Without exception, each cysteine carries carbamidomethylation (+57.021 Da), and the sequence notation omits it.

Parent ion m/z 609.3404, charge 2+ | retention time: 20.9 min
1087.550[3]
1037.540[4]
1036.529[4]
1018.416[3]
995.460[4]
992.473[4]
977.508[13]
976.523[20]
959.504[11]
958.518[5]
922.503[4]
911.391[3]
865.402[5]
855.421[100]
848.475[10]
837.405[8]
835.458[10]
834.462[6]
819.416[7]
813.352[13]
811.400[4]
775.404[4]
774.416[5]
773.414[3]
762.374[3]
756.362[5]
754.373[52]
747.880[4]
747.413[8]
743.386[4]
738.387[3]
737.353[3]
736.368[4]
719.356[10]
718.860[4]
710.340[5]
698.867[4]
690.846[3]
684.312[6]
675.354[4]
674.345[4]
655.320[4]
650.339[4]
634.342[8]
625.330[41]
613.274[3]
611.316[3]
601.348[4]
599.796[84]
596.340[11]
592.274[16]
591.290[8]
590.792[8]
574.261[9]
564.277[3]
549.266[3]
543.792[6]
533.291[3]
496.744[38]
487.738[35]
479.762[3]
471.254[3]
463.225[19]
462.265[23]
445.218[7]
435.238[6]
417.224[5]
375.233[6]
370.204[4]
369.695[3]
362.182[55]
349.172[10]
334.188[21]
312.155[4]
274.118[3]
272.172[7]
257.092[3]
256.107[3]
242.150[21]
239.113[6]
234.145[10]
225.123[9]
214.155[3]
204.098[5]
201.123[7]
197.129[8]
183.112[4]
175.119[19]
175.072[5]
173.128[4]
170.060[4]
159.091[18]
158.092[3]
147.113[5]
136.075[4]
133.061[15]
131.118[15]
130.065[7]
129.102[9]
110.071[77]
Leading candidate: LQQTLTALN(+0.98)SK
Est. probability: 90%
Modifications: deamidation on N9
Monoisotopic mass: 1216.6663 Da
Error: -0.1 ppm
Explained intensity: 14%
Backbone bonds with an ion: 8 of 10
Neutral mass: 1216.666 Da
Labelled peaks:
147.113	y1
234.145	y2
349.172	y3
533.291	y5
634.342	y6
747.413	y7
848.475	y8
976.523	y9
242.150	b2
370.204	b3
471.254	b4
129.102	y1-H2O
958.518	y9-H2O
959.504	y9-NH3
479.762	y9-H2O^2
1087.550	y10-NH3
543.792	y10-H2O^2
225.123	b2-NH3
214.155	a2

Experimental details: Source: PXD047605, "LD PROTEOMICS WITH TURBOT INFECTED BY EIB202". Source organism: Scophthalmus maximus. Conditions of this sample: material: liver lipid droplets; time: 48 hours post-injection; treatment: PBS injection (control). The protein sample was treated with trypsin for digestion. Recorded with HCD fragmentation (instrument: Q Exactive HF).